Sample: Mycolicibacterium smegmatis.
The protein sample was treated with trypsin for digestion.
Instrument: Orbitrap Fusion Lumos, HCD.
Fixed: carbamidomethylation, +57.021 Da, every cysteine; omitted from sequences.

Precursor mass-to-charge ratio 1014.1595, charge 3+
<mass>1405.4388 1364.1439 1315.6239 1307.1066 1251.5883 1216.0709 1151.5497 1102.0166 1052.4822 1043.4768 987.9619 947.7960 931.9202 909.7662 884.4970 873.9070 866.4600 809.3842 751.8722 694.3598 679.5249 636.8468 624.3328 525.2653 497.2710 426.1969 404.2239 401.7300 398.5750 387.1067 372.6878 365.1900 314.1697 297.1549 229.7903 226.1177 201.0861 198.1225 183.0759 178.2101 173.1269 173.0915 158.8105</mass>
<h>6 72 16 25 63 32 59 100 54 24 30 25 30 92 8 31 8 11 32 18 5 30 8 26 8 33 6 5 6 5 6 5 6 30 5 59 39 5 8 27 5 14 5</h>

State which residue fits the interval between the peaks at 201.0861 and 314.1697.
Spacing 113.0836 -> leucine or isoleucine (L/I), residue mass 113.0841.

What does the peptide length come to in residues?
Number of residues: 27.

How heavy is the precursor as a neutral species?
3039.457 Da. Working: subtract the proton mass 1.00728 from the m/z, then multiply by 3.

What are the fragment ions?
404.2239 y4, 401.7300 y7^2+, 636.8468 y11^2+, 694.3598 y12^2+, 751.8722 y13^2+, 809.3842 y14^2+, 873.9070 y15^2+, 987.9619 y17^2+, 1052.4822 y18^2+, 1102.0166 y19^2+, 1151.5497 y20^2+, 1216.0709 y21^2+, 1251.5883 y22^2+, 1315.6239 y23^2+, 1364.1439 y24^2+, 909.7662 y24^3+, 201.0861 b2, 314.1697 b3, 884.4970 y8-17, 1043.4768 y18-18^2+, 1307.1066 y23-17^2+, 183.0759 b2-18, 173.0915 a2, 198.1225 internal-PQ-28, 226.1177 internal-PQ, 297.1549 internal-PQA, 426.1969 internal-PQAE, 525.2653 internal-PQAEV, 624.3328 internal-PQAEVV

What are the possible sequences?
1. EALPQAEVVELDEDDDIEEVLREAASR 0.99